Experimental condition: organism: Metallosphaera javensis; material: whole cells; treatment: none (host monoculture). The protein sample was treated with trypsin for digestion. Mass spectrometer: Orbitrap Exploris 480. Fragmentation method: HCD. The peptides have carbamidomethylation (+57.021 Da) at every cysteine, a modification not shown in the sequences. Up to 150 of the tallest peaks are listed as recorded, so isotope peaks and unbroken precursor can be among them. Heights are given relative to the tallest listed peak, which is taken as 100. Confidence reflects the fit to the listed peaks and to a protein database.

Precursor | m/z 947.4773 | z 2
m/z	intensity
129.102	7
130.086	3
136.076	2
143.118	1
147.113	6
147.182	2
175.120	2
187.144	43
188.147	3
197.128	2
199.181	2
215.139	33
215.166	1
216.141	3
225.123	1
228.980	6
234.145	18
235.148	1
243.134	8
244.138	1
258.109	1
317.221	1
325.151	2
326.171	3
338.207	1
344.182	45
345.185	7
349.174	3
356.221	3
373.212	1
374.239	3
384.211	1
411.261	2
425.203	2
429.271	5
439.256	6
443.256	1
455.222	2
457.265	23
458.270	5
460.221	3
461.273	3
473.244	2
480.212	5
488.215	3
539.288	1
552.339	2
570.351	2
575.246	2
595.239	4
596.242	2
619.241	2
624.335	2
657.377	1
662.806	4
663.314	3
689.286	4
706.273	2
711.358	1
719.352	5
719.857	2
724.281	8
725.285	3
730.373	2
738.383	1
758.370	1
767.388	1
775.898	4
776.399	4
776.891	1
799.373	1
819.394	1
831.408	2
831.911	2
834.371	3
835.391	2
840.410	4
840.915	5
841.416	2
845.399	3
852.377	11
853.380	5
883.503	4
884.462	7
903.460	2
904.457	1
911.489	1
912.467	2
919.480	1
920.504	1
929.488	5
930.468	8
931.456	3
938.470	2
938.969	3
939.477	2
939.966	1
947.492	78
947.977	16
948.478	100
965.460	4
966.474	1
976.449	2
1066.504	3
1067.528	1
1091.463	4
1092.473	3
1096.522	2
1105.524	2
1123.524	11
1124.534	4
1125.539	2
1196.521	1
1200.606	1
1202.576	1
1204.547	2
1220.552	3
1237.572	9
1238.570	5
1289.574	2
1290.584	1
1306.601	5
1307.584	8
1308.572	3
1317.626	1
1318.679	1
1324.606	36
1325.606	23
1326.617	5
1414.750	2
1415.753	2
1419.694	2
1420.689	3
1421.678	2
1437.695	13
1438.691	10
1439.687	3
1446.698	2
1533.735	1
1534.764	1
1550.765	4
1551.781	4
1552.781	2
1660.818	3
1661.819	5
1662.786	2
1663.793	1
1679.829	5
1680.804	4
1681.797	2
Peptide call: TIELISNGTIKEDMDSK (near certain)
Elemental formula: C79H136N20O31S | Theoretical neutral mass: 1892.9401 Da | Bond coverage: 15 of 16 | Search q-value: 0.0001 | Measured neutral mass: 1892.940 Da | Order taken from the database: T1-I2
Fragment ions: {"147.11": "y1+", "234.15": "y2+", "349.17": "y3+", "480.21": "y4+", "595.24": "y5+", "724.28": "y6+", "852.38": "y7+", "965.46": "y8+", "1066.50": "y9+", "1123.52": "y10+", "1237.57": "y11+", "1324.61": "y12+", "662.81": "y12++", "1437.70": "y13+", "719.35": "y13++", "1550.77": "y14+", "775.90": "y14++", "1679.83": "y15+", "840.41": "y15++", "215.14": "b2+", "344.18": "b3+", "457.27": "b4+", "570.35": "b5+", "657.38": "b6+", "929.49": "b9+", "1414.75": "b13+", "1660.82": "b15+", "129.10": "y1-H2O+", "130.09": "y1-NH3+", "706.27": "y6-H2O+", "834.37": "y7-H2O+", "1105.52": "y10-H2O+", "1220.55": "y11-NH3+", "1306.60": "y12-H2O+", "1307.58": "y12-NH3+", "1533.74": "y14-NH3+", "1661.82": "y15-H2O+", "1662.79": "y15-NH3+", "831.41": "y15-H2O++", "197.13": "b2-H2O+", "326.17": "b3-H2O+", "439.26": "b4-H2O+", "552.34": "b5-H2O+", "911.49": "b9-H2O+", "912.47": "b9-NH3+", "187.14": "a2+", "429.27": "a4+", "938.47": "prec-H2O++", "938.97": "prec-NH3++", "225.12": "int(IE-H2O)", "243.13": "int(IE)", "188.15": "a2+ M+1", "216.14": "b2+ M+1", "235.15": "y2+ M+1", "244.14": "int(IE) M+1", "345.19": "b3+ M+1", "458.27": "b4+ M+1", "596.24": "y5+ M+1", "719.86": "y13++ M+1", "725.29": "y6+ M+1", "776.40": "y14++ M+1", "831.91": "y15-H2O++ M+1", "840.92": "y15++ M+1", "841.42": "y15++ M+2", "853.38": "y7+ M+1", "939.48": "prec-NH3++ M+1", "1124.53": "y10+ M+1", "1125.54": "y10+ M+2", "1238.57": "y11+ M+1", "1325.61": "y12+ M+1", "1326.62": "y12+ M+2", "1415.75": "b13+ M+1", "1438.69": "y13+ M+1", "1439.69": "y13+ M+2", "1551.78": "y14+ M+1", "1552.78": "y14+ M+2", "1663.79": "y15-NH3+ M+1"}